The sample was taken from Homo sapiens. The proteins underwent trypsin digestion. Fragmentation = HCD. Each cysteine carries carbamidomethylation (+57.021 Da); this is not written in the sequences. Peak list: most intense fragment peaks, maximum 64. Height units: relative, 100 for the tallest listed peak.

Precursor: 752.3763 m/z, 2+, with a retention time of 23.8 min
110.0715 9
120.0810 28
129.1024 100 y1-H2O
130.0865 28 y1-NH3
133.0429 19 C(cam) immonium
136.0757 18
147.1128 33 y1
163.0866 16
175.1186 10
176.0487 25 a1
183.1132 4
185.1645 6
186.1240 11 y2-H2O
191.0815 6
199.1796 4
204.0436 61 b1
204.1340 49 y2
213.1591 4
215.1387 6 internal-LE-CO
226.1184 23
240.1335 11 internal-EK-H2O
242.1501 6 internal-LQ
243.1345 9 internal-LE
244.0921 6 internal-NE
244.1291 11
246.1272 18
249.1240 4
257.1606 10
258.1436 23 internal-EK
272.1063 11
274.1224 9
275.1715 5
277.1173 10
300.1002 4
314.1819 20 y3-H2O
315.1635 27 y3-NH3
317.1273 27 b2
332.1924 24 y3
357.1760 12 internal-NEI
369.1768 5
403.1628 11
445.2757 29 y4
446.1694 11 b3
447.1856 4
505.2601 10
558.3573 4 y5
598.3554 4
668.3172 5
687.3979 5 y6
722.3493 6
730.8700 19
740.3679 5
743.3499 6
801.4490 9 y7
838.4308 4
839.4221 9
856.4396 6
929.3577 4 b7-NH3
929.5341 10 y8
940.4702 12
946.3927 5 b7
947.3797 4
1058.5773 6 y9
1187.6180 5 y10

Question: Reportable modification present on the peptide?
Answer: Yes. Modification entry: carbamylation on the N-terminus.

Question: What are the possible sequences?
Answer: (carb)-CLEEKNEILQGK
Confidence: 0.99

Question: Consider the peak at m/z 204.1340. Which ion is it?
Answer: mz=204.1340; ion=y2; description=the last 2 residues (GK), charge 1+

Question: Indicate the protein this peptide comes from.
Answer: Nuclear mitotic apparatus protein 1 (NUMA1, Q14980), residues 375 to 386.